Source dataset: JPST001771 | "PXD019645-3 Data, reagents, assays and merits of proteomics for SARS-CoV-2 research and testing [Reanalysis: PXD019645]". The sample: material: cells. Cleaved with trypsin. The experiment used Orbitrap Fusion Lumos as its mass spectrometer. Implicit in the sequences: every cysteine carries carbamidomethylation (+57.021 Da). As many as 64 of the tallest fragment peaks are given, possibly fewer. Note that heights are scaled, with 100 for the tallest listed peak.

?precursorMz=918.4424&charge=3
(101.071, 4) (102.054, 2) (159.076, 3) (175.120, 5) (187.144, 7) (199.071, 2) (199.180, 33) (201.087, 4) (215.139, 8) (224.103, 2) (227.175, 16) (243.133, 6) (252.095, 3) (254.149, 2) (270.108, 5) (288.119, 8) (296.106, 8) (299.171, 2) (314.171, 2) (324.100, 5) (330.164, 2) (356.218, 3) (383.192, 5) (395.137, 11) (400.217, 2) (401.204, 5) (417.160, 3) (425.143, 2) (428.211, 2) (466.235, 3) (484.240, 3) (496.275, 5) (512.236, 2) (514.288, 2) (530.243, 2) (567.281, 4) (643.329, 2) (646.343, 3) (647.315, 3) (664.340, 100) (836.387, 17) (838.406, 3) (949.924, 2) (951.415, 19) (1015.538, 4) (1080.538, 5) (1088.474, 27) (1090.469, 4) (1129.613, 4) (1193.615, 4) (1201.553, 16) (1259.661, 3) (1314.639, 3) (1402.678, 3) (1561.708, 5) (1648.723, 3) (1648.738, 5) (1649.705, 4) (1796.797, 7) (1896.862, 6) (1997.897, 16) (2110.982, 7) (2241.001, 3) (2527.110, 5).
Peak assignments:
mz,ion
175.120,y1 +R
466.235,y3 +YQ
567.281,y4 +T
664.340,y5 +P
836.387,y7 +GD
951.415,y8 +D
1088.474,y9 +H
1201.553,y10 +L
1314.639,y11 +L
1561.708,y13 +CS
1648.738,y14 +S
1896.862,y16 +TF
1997.897,y17 +T
2110.982,y18 +L
2527.110,y22
227.175,b2 +LL
356.218,b3 +E
514.288,b5 +SA
643.329,b6 +E
647.315,y5-NH3
496.275,b5-H2O
199.180,a2
159.076,internal-SA
187.144,internal-LT-CO
201.087,internal-AE
215.139,internal-LT
243.133,internal-LE
270.108,internal-GDP
288.119,internal-ESA
314.171,internal-AEL
330.164,internal-LES
395.137,internal-FSC
401.204,internal-LESA
417.160,internal-ESAE
425.143,internal-HDGD
101.071,Imm-Q
102.054,Imm-E
Sequences that fit:
1. LLESAELTTFSCSLLHDGDPTYQR	almost certain
Monoisotopic mass: 2752.3014 Da
Precursor mass error: +1.4 ppm
Intensity explained: 80%
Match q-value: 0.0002
Stretches of unproven order: S4-A5, T9-F10, C12-S13, G18-D19, Y22-Q23